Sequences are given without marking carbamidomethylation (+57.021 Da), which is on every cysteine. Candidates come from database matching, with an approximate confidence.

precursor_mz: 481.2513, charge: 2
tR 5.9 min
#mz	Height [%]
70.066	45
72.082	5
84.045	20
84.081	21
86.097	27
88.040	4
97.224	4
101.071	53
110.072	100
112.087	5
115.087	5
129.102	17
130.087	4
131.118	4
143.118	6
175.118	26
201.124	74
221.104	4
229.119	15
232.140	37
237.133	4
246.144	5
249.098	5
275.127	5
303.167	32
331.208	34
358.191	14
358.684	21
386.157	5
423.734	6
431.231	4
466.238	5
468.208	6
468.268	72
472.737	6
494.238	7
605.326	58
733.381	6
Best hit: DLQHHVGR - 99%
Elemental formula: C40H64N16O12
Error: -1.0 ppm
From protein: Acetyl-coenzyme A synthetase (acsA, Q1D030)
Protein's organism: Myxococcus xanthus
Observed mass: 960.488 Da
What each peak is:
| m/z | ion |
|---|---|
| 110.072 | immonium H |
| 201.124 | a2 |
| 468.268 | y4 |
| 605.326 | y5 |
| 101.071 | immonium Q |
| 232.140 | y2 |
| 331.208 | y3 |
| 303.167 | y5^2 |
| 86.097 | immonium L/I |
| 175.118 | y1 |
| 358.684 | y6-17^2 |
| 84.045 | immonium Q-17 |
| 229.119 | b2 |
| 494.238 | b4 |
| 472.737 | precursor-17^2 |
| 733.381 | y6 |
| 423.734 | y7^2 |
| 112.087 | immonium R-17 |
| 466.238 | a4 |
| 275.127 | int(HH) |
| 72.082 | immonium V |
| 88.040 | a1 |
| 237.133 | int(HV) |

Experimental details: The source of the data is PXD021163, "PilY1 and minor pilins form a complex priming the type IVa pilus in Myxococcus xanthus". The sample was prepared from Myxococcus xanthus DK 1622. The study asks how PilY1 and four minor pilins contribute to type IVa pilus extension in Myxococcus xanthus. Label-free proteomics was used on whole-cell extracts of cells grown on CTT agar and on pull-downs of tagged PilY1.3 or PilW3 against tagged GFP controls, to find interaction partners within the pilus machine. Conditions of this sample: strain: DK1622 derivative. The protein sample was treated with trypsin for digestion. Source instrument: Q Exactive.